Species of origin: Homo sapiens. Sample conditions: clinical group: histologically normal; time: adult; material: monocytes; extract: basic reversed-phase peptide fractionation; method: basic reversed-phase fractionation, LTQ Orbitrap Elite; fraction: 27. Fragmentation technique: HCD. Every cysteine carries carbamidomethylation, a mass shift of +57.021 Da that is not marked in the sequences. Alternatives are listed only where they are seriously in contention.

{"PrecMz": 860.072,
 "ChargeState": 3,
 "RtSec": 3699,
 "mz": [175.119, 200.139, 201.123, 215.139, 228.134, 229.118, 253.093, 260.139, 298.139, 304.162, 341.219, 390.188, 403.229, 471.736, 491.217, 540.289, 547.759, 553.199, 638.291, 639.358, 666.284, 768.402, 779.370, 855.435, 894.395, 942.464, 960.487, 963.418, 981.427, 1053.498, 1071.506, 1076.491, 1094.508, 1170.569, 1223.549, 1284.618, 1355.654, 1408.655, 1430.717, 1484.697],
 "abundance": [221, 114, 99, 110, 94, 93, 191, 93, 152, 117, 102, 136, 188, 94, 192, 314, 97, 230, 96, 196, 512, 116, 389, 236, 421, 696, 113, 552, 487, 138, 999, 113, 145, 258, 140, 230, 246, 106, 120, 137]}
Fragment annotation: y1 175.12; int. SI 201.12; int. DL 229.12; b2 253.09; y2 304.16; b7^2+ 390.19; y3 403.23; y8^2+ 471.74; b9^2+ 491.22; y4 540.29; b10^2+ 547.76; b5 553.20; a6 638.29; y5 639.36; b6 666.28; y6 768.40; b7 779.37; y7 855.44; b8 894.40; y8 942.46; b9-H2O 963.42; b9 981.43; y9-H2O 1053.50; y9 1071.51; b10-H2O 1076.49; b10 1094.51; y10 1170.57; b11 1223.55; y11 1284.62; y12 1355.65; y13 1484.70
Peptide matches:
1. HDQGDLIDSIEANVESSEVHVER (very strong, 99%)
PTMs: none | Intensity explained: 89% | Cleavages seen: 19 of 22 | Protein: Syntaxin-12 (STX12, Q86Y82) | Order taken from the database: H1-D2, Q3-D5